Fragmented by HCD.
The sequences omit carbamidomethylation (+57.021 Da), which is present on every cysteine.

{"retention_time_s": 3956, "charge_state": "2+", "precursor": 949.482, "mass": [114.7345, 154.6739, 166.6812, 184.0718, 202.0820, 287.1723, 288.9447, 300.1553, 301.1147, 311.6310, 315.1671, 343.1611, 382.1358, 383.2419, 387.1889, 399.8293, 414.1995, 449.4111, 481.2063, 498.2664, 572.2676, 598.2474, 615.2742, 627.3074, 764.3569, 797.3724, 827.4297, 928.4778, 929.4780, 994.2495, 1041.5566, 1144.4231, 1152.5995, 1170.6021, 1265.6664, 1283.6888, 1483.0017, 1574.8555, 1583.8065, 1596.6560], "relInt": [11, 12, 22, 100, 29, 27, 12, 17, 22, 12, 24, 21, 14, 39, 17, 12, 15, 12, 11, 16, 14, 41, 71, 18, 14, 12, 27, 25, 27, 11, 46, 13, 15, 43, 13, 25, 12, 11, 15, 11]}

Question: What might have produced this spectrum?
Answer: [+43.0058]-SALDNALELTTVEDHVK (confident, 99%)

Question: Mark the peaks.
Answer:
ion	m/z
b2-H2O	184.0718
b6	615.2742
y9	1041.5566
y10	1170.6021
b6-NH3	598.2474
y3	383.2419
b2	202.0820
y7	827.4297
y8 isotope	929.4780
a3	287.1723
y8	928.4778
y11	1283.6888
b3	315.1671
int(DNA)	301.1147
int(LDN)	343.1611
y5	627.3074
int(ALD)	300.1553
y4	498.2664
int(ALDN)	414.1995
y10-H2O	1152.5995
y14	1583.8065
int(EDH)	382.1358
y11-H2O	1265.6664
int(VEDH)	481.2063

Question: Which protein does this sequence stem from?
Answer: Solute carrier family 12 member 1 (SLC12A1, Q13621), residues 662 to 678.

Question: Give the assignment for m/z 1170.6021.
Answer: Ion y10 is the peak at m/z 1170.6021: the last 10 residues (ELTTVEDHVK), charge 1+.

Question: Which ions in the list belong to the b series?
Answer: b2, b3 and b6.

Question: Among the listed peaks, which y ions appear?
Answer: y3, y4, y5, y7, y8, y9, y10, y11 and y14.